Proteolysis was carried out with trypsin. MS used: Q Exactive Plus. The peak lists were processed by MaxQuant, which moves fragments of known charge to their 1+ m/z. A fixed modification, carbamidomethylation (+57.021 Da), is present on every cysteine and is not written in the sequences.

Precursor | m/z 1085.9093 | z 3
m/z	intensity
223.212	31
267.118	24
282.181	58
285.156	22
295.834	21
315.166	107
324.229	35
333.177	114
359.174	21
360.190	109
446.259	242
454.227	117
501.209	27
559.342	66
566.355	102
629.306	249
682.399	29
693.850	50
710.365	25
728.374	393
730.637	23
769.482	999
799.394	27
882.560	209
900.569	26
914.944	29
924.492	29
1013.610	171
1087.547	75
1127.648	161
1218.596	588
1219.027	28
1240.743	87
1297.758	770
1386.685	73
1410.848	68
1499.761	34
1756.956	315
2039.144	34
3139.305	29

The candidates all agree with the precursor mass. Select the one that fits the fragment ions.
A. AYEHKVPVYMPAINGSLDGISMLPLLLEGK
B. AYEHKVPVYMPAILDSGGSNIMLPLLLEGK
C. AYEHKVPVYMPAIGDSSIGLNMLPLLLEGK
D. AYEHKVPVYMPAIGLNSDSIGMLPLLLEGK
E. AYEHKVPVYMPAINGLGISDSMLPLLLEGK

AYEHKVPVYMPAIGDSSIGLNMLPLLLEGK, candidate C. b and y ions matched: 16 for A, 17 for B, 20 for C, 16 for D and 16 for E.

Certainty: 0.99
Explained peaks:
* 333.177 = y3
* 446.259 = y4
* 559.342 = y5
* 769.482 = y7
* 882.560 = y8
* 1013.610 = y9
* 1127.648 = y10
* 1240.743 = y11
* 1297.758 = y12
* 1410.848 = y13
* 1756.956 = y17
* 501.209 = b4
* 629.306 = b5
* 728.374 = b6
* 924.492 = b8
* 1087.547 = b9
* 1218.596 = b10
* 1386.685 = b12
* 693.850 = b12(2+)
* 1499.761 = b13
* 315.166 = y3-18
* 710.365 = b6-18
* 914.944 = b17-17(2+)
* 282.181 = internal PAI
* 285.156 = internal GLN
* 324.229 = internal LPL
* 359.174 = internal LNM
* 360.190 = internal PVY
* 454.227 = internal PAIGD
* 566.355 = internal PLLLE